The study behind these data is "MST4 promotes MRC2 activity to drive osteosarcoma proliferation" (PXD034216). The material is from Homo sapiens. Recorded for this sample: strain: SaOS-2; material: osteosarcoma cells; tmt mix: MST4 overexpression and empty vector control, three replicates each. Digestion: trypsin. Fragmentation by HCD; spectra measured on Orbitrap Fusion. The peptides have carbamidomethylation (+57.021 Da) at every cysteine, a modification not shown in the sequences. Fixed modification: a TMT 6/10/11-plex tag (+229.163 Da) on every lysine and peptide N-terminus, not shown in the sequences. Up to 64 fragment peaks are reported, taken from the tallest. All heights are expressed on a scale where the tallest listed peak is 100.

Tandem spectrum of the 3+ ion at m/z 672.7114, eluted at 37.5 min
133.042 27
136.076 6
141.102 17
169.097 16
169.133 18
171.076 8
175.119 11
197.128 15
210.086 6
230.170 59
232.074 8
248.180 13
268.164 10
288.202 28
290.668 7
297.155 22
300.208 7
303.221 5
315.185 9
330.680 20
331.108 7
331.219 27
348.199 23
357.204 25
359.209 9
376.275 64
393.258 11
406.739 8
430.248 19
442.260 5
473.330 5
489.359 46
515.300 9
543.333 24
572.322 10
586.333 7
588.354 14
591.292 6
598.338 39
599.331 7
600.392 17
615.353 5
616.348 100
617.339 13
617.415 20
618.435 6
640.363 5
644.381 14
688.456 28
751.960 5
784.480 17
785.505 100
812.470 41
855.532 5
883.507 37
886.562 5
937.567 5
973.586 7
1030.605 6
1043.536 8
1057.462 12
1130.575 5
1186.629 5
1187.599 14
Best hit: TPSTPVACSTPAQLK (99%)
Modifications: only the fixed ones
Formula: C82[13C]8H152N20[15N]2O27S
Backbone bonds with an ion: 12 of 14
Protein: ATPase family AAA domain-containing protein 2 (ATAD2, Q6PL18)
Taxon: Homo sapiens
Order not shown by the fragments: P2-S3, P5-V6
Fragment assignments:
133.042 27 C(cam) immonium
136.076 6 ?
141.102 17 PA-28 internal
169.097 16 PA internal
169.133 18 PV-28 internal
171.076 8 ?
175.119 11 ?
197.128 15 PV internal
210.086 6 ?
230.170 59 tag ion
232.074 8 AC internal
248.180 13 ?
268.164 10 PVA internal
288.202 28 ?
290.668 7 ?
297.155 22 PAQ internal
300.208 7 ?
303.221 5 a1
315.185 9 ?
330.680 20 ?
331.108 7 ?
331.219 27 b1
348.199 23 ?
357.204 25 ?
359.209 9 ?
376.275 64 y1
393.258 11 y5^2+
406.739 8 ?
430.248 19 ?
442.260 5 ?
473.330 5 ?
489.359 46 y2
515.300 9 b3
543.333 24 ?
572.322 10 ?
586.333 7 ?
588.354 14 a4
591.292 6 ?
598.338 39 b4-18
599.331 7 ?
600.392 17 y3-17
615.353 5 ?
616.348 100 b4
617.339 13 ?
617.415 20 y3
618.435 6 ?
640.363 5 ?
644.381 14 ?
688.456 28 y4
751.960 5 ?
784.480 17 a6
785.505 100 y5
812.470 41 b6
855.532 5 ?
883.507 37 b7
886.562 5 y6
937.567 5 ?
973.586 7 y7
1030.605 6 ?
1043.536 8 b8
1057.462 12 ?
1130.575 5 b9
1186.629 5 y9-18
1187.599 14 ?